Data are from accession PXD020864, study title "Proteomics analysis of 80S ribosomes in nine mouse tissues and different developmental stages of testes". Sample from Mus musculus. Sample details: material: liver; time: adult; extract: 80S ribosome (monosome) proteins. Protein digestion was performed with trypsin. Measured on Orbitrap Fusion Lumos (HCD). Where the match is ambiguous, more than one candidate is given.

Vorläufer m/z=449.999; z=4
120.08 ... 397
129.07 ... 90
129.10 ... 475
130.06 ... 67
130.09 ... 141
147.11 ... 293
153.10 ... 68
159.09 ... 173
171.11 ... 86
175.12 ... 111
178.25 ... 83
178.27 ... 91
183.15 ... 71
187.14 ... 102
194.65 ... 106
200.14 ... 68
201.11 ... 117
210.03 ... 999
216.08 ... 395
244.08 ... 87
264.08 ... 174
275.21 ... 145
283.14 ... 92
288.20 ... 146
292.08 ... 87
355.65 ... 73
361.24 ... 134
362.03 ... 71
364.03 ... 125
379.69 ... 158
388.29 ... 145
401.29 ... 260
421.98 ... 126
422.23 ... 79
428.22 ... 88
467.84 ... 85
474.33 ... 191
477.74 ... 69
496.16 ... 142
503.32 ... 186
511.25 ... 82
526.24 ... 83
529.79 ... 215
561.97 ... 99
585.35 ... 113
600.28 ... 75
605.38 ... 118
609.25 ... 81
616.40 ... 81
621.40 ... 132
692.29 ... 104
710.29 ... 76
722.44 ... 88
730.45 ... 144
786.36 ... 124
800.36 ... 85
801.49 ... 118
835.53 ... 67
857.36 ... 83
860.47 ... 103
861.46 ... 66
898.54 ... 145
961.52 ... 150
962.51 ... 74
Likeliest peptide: LPMNKEWPANLDLKK
ID confidence: 99%
PTMs: none | Intensity explained: 29% | Neutral mass: 1795.967 Da | Order not shown by the fragments: P2-W7, N10-L11
Assignments: 129.10 (y1-H2O), 130.09 (y1-NH3), 147.11 (y1), 159.09 (imm(W)), 183.15 (a2), 194.65 (y3 2+), 275.21 (y2), 283.14 (internal-PAN), 388.29 (y3), 503.32 (y4), 511.25 (internal-PANLD), 561.97 (y14 3+), 600.28 (internal-PMNKE), 730.45 (y6), 786.36 (internal-PMNKEW), 801.49 (y7), 898.54 (y8)